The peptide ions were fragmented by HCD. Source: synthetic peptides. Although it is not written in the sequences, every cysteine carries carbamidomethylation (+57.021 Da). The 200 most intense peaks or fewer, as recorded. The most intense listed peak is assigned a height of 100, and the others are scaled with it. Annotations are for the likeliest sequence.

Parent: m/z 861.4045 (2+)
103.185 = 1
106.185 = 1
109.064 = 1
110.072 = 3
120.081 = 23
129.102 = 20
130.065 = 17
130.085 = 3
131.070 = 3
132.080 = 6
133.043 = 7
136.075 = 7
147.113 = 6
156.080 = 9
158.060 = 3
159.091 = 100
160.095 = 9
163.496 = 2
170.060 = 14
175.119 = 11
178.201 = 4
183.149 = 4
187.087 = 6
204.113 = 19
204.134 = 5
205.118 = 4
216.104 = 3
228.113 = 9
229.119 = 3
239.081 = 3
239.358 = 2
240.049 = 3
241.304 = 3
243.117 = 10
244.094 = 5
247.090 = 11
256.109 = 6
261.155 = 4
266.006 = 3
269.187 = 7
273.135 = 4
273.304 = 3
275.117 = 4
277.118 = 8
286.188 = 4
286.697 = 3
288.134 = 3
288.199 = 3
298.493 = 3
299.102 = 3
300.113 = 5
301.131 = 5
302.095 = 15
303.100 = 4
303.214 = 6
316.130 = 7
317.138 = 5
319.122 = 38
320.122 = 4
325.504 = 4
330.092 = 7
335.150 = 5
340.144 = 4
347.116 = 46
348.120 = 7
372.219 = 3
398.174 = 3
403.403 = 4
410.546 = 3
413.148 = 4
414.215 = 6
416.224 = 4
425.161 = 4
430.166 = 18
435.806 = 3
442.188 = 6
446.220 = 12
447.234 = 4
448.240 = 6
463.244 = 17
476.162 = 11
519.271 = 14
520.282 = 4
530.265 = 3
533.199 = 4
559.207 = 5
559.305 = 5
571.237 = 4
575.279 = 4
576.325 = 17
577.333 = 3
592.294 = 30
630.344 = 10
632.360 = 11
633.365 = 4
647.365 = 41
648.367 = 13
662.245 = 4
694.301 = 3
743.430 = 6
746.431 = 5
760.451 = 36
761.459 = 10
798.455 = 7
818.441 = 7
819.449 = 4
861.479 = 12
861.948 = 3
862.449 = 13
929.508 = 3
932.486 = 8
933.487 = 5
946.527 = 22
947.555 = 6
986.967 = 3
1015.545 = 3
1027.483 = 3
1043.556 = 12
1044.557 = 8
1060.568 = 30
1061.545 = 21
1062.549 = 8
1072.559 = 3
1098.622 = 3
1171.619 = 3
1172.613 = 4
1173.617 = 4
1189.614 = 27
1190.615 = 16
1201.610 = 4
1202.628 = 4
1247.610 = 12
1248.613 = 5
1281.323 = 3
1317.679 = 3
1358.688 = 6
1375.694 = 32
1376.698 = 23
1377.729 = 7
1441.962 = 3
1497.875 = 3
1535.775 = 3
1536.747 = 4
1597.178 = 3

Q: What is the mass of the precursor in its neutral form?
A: 1720.794 Da, from (m/z − 1.00728) × 2.

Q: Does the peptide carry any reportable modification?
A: No, none.

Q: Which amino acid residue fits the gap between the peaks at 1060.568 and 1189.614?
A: The gap equals 129.046 and corresponds to glutamate (E), which has a residue mass of 129.043.

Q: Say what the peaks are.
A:
* 147.113 = y1
* 303.214 = y2
* 463.244 = y3
* 576.325 = y4
* 647.365 = y5
* 760.451 = y6
* 946.527 = y7
* 1060.568 = y8
* 1189.614 = y9
* 1375.694 = y10
* 347.116 = b2
* 533.199 = b3
* 129.102 = y1-H2O
* 130.085 = y1-NH3
* 286.188 = y2-NH3
* 446.220 = y3-NH3
* 559.305 = y4-NH3
* 630.344 = y5-NH3
* 372.219 = y6-NH3²⁺
* 929.508 = y7-NH3
* 319.122 = a2
* 244.094 = int(EN)
* 273.135 = int(NW-CO)
* 288.134 = int(WE-CO)
* 301.131 = int(NW)
* 316.130 = int(WE)
* 317.138 = int(CR)
* 414.215 = int(NWL)
* 476.162 = int(CWE)
* 133.043 = imm(C(cam))
* 159.091 = imm(W)
* 160.095 = imm(W)+i
* 320.122 = a2+i
* 348.120 = b2+i
* 577.333 = y4+i
* 648.367 = y5+i
* 761.459 = y6+i
* 1190.615 = y9+i
* 1376.698 = y10+i

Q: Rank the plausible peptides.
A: WCWENWLAICRK, 99%

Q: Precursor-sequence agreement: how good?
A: Taking 861.4056 as the calculated m/z, the error equals -1.3 ppm.